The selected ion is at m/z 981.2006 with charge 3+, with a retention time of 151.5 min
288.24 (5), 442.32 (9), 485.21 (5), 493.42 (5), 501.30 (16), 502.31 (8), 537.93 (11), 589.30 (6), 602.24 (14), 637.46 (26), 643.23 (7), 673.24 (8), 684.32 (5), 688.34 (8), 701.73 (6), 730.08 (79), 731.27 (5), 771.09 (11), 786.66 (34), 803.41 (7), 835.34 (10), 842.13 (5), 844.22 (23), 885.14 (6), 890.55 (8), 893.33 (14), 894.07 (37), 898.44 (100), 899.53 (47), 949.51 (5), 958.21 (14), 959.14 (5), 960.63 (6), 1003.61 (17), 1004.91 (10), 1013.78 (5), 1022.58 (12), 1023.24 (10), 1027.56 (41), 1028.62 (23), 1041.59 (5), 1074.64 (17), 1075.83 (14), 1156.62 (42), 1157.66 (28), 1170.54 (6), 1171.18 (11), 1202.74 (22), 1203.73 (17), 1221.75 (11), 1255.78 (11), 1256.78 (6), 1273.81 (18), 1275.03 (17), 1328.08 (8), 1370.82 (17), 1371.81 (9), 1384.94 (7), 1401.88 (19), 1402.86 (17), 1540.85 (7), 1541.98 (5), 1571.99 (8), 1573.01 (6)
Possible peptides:
1. [TMT6plex]-LVFVDSLAQAQGLDVEEPQATGGVLR [99%]
Modifications: a TMT 6/10/11-plex tag on the N-terminus | Formula: C127[13C]4H214N33[15N]O42 | Calculated monoisotopic mass: 2940.5759 Da | Precursor error: +1.4 ppm | Explained intensity: 80% | Protein: VWFA domain-containing protein (PAPYR_6482, A0ABQ8UMG1) | Precursor neutral mass: 2940.580 Da | Stretches of unproven order: L1-V2, P18-A20, G22-V24, L25-R26
Ion assignments: {"y9": 898.44, "b12 2+": 730.08, "y9 isotope": 899.53, "y11": 1156.62, "y10": 1027.56, "b13 2+": 786.66, "y11 isotope": 1157.66, "b10 2+": 637.46, "y10 isotope": 1028.62, "b14 2+": 844.22, "b9": 1202.74, "b11": 1401.88, "b10": 1273.81, "b9 isotope": 1203.73, "b8": 1074.64, "y13": 1370.82, "b7": 1003.61, "b11 isotope": 1402.86, "y5": 501.30, "b15 2+": 893.33, "b16 2+": 958.21, "b8 isotope": 1075.83, "y6": 602.24, "b17 2+": 1022.58, "b8 2+": 537.93, "y15 2+": 771.09, "b10-H2O or y12": 1255.78, "y16 2+ or b14-H2O 2+": 835.34, "b2": 442.32, "y13 isotope": 1371.81, "b13": 1571.99, "b4": 688.34, "b6": 890.55, "y15": 1540.85, "b5": 803.41, "b13 isotope": 1573.01, "b3": 589.30, "b20 2+": 1170.54, "y15 isotope": 1541.98, "b17-H2O 2+": 1013.78, "y2": 288.24}

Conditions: Material from Paratrimastix pyriformis was analysed. The enzyme used for digestion was trypsin. The spectra come from Orbitrap Fusion, and fragmentation was by CID. Fragments were measured at unit resolution, so match them within 0.5 m/z.